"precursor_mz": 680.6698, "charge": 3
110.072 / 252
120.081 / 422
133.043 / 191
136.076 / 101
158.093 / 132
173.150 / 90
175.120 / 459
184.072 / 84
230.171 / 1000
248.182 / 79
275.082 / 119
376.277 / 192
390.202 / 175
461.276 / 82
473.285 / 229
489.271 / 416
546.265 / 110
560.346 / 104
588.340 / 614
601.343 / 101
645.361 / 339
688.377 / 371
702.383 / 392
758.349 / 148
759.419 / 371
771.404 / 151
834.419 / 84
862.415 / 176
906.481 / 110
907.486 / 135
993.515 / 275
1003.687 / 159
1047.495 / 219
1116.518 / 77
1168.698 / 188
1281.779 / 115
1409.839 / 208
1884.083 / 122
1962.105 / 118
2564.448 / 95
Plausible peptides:
1) (+229.16)-C(+57.02)VVGGC(+57.02)NASFASQGGLAR | secure, 99%
Modified residues: a TMT 6/10/11-plex tag on the N-terminus, carbamidomethylation on C1 and carbamidomethylation on C6
Elemental formula: C81[13C]4H139N26[15N]O27S2
Monoisotopic mass: 2038.9880 Da
Backbone bonds with an ion: 13 of 17
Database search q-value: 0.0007
Protein match: Zinc finger protein AEBP2 (AEBP2, Q6ZN18)
Protein positions: 330-347
Observed mass: 2038.988 Da
Order taken from the database: N7-A8, G14-A17
Marked peaks: 120.081 [immonium F], 133.043 [immonium C(cam)], 158.093 [y1-NH3], 175.120 [y1], 230.171 [tag ion], 275.082 [internal C(+57.02)N], 390.202 [b1], 461.276 [a2], 473.285 [y5], 489.271 [b2], 560.346 [a3], 588.340 [b3], 601.343 [y6], 645.361 [b4], 688.377 [y7], 702.383 [b5], 759.419 [y8], 834.419 [a6], 862.415 [b6], 906.481 [y9], 993.515 [y10], 1047.495 [b8], 1116.518 [b9-H2O]

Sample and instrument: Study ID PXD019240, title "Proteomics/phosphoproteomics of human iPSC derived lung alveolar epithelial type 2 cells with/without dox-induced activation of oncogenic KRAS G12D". The sample derives from Homo sapiens. Sample details: strain: iPSC line with NKX2-1 GFP and SFTPC tdTomato reporters; material: iPSC-derived alveolar epithelial type 2 cells; genotype: doxycycline-inducible KRAS G12D in AAVS1; extract: whole proteome; tmt mix: doxycycline vs vehicle. Protease used: trypsin. Spectrometer: Q Exactive HF-X. Note that fragments of known charge are reported as if singly charged.